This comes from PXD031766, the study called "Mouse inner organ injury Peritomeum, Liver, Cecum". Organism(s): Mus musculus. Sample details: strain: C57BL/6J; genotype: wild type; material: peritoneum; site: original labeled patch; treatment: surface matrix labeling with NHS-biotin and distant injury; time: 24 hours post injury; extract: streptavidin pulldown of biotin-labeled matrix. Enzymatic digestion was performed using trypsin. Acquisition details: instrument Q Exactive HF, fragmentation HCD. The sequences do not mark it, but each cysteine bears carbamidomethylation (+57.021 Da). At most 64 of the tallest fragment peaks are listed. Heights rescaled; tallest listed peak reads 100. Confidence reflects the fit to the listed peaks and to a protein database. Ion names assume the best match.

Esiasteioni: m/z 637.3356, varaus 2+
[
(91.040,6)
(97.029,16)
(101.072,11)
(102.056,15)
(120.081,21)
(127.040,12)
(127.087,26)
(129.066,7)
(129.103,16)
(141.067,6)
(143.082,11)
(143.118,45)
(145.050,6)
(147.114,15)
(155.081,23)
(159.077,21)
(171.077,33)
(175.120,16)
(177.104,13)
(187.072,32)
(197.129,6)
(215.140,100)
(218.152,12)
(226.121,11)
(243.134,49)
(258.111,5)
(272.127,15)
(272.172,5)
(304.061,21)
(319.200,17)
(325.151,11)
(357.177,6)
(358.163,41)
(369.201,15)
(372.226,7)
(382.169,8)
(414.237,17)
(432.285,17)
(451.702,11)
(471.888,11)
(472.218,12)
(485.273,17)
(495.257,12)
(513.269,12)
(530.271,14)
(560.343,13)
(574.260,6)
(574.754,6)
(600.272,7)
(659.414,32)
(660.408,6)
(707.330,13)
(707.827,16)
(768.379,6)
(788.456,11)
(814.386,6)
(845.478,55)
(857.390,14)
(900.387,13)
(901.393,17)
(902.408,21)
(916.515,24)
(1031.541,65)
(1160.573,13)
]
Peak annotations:
m/z 147.114: y1 +K
m/z 218.152: y2 +A
m/z 319.200: y3 +T
m/z 432.285: y4 +L
m/z 560.343: y5 +Q
m/z 659.414: y6 +V
m/z 788.456: y7 +E
m/z 845.478: y8 +G
m/z 916.515: y9 +A
m/z 1031.541: y10 +D
m/z 243.134: b2 +LE
m/z 358.163: b3 +D
m/z 129.103: y1-H2O
m/z 414.237: y8-H2O++
m/z 215.140: a2
m/z 129.066: AG internal
m/z 159.077: DA-CO internal
m/z 187.072: DA internal
m/z 258.111: AGE internal
m/z 357.177: EVQ internal
m/z 101.072: imm. Q
m/z 102.056: imm. E
First choice: LEDAGEVQLTAK (confidence 0.99)
Modifications: none | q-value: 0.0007 | Source protein: Titin (Ttn, A2ASS6) | Location: 14048-14059 | Organism: Mus musculus | Order not shown by the fragments: L1-E2